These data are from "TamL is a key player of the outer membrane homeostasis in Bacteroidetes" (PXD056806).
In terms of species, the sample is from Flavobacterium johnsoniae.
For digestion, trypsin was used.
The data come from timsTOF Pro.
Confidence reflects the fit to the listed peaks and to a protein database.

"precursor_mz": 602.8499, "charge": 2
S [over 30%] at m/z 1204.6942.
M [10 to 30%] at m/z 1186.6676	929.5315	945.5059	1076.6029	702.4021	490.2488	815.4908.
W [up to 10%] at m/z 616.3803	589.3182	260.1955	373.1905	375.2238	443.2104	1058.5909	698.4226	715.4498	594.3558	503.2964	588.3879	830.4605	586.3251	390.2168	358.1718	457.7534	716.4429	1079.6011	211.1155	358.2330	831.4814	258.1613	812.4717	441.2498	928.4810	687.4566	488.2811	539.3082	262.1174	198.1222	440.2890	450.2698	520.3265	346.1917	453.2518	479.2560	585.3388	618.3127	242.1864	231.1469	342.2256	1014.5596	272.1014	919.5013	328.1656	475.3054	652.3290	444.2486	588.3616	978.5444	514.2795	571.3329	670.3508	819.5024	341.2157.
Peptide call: KFNLLVDDLK 0.99
PTMs: none
Precursor error: -0.9 ppm
Bond coverage: 9 of 9
Observed mass: 1203.685 Da
Order not fixed by the main ion series: none
Identified fragments:
mz,ion
260.20,y2
375.22,y3
490.25,y4
589.32,y5
702.40,y6
815.49,y7
929.53,y8
1076.60,y9
390.22,b3
503.30,b4
616.38,b5
715.45,b6
358.23,b6++
945.51,b8
1058.59,b9
242.19,y2-H2O
258.16,b2-H2O
373.19,b3-NH3
698.42,b6-NH3
812.47,b7-H2O
928.48,b8-NH3
475.31,a4
588.39,a5
687.46,a6
1204.69,parent
262.12,int(FN)
341.22,int(NLL)
440.29,int(NLLV)
443.21,int(LVDD)